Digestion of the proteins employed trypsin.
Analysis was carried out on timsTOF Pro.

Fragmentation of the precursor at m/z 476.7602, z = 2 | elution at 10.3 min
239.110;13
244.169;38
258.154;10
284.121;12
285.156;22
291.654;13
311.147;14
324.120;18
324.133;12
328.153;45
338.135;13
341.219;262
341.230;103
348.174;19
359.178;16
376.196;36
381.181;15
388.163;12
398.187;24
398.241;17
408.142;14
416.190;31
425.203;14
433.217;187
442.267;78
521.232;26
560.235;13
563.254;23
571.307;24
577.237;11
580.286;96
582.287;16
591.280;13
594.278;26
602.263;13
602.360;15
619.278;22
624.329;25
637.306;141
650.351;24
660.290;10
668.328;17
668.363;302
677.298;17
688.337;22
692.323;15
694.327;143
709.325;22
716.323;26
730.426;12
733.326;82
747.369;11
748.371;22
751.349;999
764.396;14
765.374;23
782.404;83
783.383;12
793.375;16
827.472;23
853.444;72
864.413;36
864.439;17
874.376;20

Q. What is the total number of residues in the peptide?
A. Its length is 9 residues.

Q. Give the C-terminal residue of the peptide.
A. K (lysine).

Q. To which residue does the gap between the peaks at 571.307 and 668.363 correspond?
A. The spacing of 97.056 matches proline (P), whose residue mass is 97.053.

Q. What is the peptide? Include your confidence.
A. VANPETPPK
Confidence in the match: 99%

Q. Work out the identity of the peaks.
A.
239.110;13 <?>
244.169;38 <y2+>
258.154;10 <?>
284.121;12 <?>
285.156;22 <b3+>
291.654;13 <?>
311.147;14 <?>
324.120;18 <?>
324.133;12 <?>
328.153;45 <internal PET>
338.135;13 <?>
341.219;262 <y3+>
341.230;103 <?>
348.174;19 <?>
359.178;16 <?>
376.196;36 <?>
381.181;15 <?>
388.163;12 <?>
398.187;24 <?>
398.241;17 <?>
408.142;14 <?>
416.190;31 <?>
425.203;14 <internal PETP>
433.217;187 <?>
442.267;78 <y4+>
521.232;26 <?>
560.235;13 <?>
563.254;23 <?>
571.307;24 <y5+>
577.237;11 <?>
580.286;96 <?>
582.287;16 <?>
591.280;13 <?>
594.278;26 <?>
602.263;13 <?>
602.360;15 <?>
619.278;22 <?>
624.329;25 <?>
637.306;141 <?>
650.351;24 <y6-H2O+>
660.290;10 <?>
668.328;17 <?>
668.363;302 <y6+>
677.298;17 <?>
688.337;22 <?>
692.323;15 <b7-NH3+>
694.327;143 <?>
709.325;22 <?>
716.323;26 <?>
730.426;12 <?>
733.326;82 <?>
747.369;11 <?>
748.371;22 <?>
751.349;999 <?>
764.396;14 <y7-H2O+>
765.374;23 <y7-NH3+>
782.404;83 <y7+>
783.383;12 <?>
793.375;16 <?>
827.472;23 <?>
853.444;72 <y8+>
864.413;36 <?>
864.439;17 <?>
874.376;20 <?>

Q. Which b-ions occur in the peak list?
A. b3.